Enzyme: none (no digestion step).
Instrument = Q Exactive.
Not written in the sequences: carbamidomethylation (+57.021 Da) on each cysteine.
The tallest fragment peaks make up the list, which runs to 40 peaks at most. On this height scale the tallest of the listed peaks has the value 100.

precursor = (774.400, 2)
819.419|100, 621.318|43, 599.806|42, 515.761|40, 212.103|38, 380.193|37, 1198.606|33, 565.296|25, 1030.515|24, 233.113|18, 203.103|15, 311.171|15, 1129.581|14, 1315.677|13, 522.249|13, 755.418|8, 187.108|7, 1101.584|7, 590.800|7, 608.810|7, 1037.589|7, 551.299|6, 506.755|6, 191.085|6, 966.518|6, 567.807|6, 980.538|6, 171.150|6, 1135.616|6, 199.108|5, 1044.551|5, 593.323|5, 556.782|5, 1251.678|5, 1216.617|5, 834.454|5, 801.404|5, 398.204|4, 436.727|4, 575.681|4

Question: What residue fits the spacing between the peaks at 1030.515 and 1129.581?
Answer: The match is valine (V): gap 99.066, residue mass 99.068.

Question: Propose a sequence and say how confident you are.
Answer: M(ox)AFRVPTPNVSVVD (confidence 0.99)

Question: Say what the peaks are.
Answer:
m/z 819.419: b7
m/z 621.318: b5
m/z 599.806: b11-H2O(2+)
m/z 515.761: b9(2+)
m/z 212.103: int(PN)
m/z 1198.606: b11-H2O
m/z 565.296: b10(2+)
m/z 1030.515: b9
m/z 233.113: y2
m/z 311.171: int(PNV)
m/z 1129.581: b10
m/z 1315.677: b12
m/z 522.249: b4
m/z 755.418: b7-CH4SO
m/z 187.108: int(VS)
m/z 1101.584: a10
m/z 608.810: b11(2+)
m/z 506.755: b9-H2O(2+)
m/z 191.085: a2
m/z 966.518: b9-CH4SO
m/z 199.108: int(PT)
m/z 593.323: a5
m/z 556.782: b10-NH3(2+)
m/z 1251.678: b12-CH4SO
m/z 1216.617: b11
m/z 801.404: b7-H2O
m/z 398.204: int(PNVS)

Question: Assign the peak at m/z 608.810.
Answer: m/z 608.810 is identified as b11(2+), representing the first 11 residues (MAFRVPTPNVS), charge 2+.

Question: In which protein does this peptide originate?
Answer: Glyceraldehyde-3-phosphate dehydrogenase, testis-specific (Gapdhs, Q64467, Mus musculus), residues 335 to 348 (shared; other genes: 3).

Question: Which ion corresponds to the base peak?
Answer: m/z: 819.419 | Ion: b7 | Description: the first 7 residues (MAFRVPT), charge 1+

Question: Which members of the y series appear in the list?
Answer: y2.